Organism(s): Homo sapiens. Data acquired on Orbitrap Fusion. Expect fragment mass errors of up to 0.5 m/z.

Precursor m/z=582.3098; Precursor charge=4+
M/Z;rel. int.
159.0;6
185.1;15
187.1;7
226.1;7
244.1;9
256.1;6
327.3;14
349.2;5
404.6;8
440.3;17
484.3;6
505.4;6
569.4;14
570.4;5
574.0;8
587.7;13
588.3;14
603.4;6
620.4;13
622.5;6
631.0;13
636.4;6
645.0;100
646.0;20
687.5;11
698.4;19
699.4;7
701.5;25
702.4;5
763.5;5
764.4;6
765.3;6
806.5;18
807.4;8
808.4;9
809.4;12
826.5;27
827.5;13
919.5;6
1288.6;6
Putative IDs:
1. FAGAHLR[Label:13C(6)15N(4)]PEGQNLVQEELAAR[Label:13C(6)15N(4)] [99%]
Elemental formula: C88[13C]12H160N24[15N]8O31
Share of listed intensity explained: 62%
Cleavages seen: 12 of 20
Taxon: Homo sapiens
Peak annotations: {"y1": 185.1, "y2": 256.1, "y3": 327.3, "y4": 440.3, "b5": 484.3, "y5": 569.4, "y5 M+1": 570.4, "b11++": 587.7, "b12++": 645.0, "y6": 698.4, "y6 M+1": 699.4, "b13++": 701.5, "b7": 763.5, "y7-H2O": 808.4, "y7-NH3": 809.4, "y7": 826.5, "y7 M+1": 827.5, "b12": 1288.6}